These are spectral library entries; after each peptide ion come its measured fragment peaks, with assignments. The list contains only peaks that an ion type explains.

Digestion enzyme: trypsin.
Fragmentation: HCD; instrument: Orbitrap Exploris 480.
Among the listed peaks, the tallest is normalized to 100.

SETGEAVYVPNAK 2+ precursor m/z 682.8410
102.056: 6 immonium E / 129.103: 13 y1-H2O+ /
136.077: 10 immonium Y / 147.114: 17 y1+ /
189.088: 16 a2+ / 212.105: 5 internal-PN /
217.083: 25 b2+ / 218.152: 12 y2+ /
258.109: 7 internal-GEA / 288.122: 11 internal-ETG /
318.132: 7 b3+ / 357.141: 6 b4-H2O+ /
359.156: 6 internal-TGEA / 412.219: 5 y4-NH3+ /
429.248: 100 y4+ / 528.316: 19 y5+ /
557.225: 14 b6-H2O+ / 691.380: 41 y6+ /
790.451: 24 y7+ / 861.482: 25 y8+ /
990.535: 6 y9+ / 1047.548: 16 y10+ /
1148.602: 9 y11+
Posterior probability: 0.99

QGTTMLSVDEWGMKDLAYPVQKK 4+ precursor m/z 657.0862
104.054: 8 immonium M / 129.103: 21 y1-H2O+ /
136.076: 78 immonium Y / 159.093: 20 immonium W /
275.209: 9 y2+ / 300.199: 38 y5++ /
325.192: 9 internal-PVQ / 371.158: 18 b4-NH3+ /
381.731: 11 y6++ / 403.268: 10 y3+ /
453.286: 9 internal-PVQK / 501.215: 13 b5-H2O+ /
502.201: 11 b5-NH3+ / 502.336: 10 y4+ /
519.228: 8 b5+ / 599.391: 100 y5+ /
614.301: 13 b6-H2O+ / 689.388: 20 y12++ /
701.334: 15 b7-H2O+ / 762.454: 24 y6+ /
782.425: 24 y13++ / 831.375: 11 b15-H2O++ /
833.494: 10 y7+ / 840.381: 8 b15++ /
846.948: 13 y14++ / 904.464: 42 y15++ /
915.423: 9 b9-H2O+ / 953.997: 17 y16++ /
997.514: 38 y17++ / 1054.066: 8 y18++ /
1061.609: 8 y9+
Posterior probability: 0.99

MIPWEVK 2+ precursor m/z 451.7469
104.054: 13 immonium M / 129.103: 50 y1-H2O+ /
130.087: 13 y1-NH3+ / 147.113: 17 y1+ /
159.094: 6 immonium W / 217.138: 100 a2+ /
245.133: 9 b2+ / 246.183: 8 y2+ /
329.684: 37 y5++ / 357.217: 8 y3-H2O+ /
375.228: 6 y3+ / 413.185: 31 internal-PWE /
512.254: 16 internal-PWEV / 561.304: 17 y4+ /
658.359: 90 y5+
Posterior probability: 0.99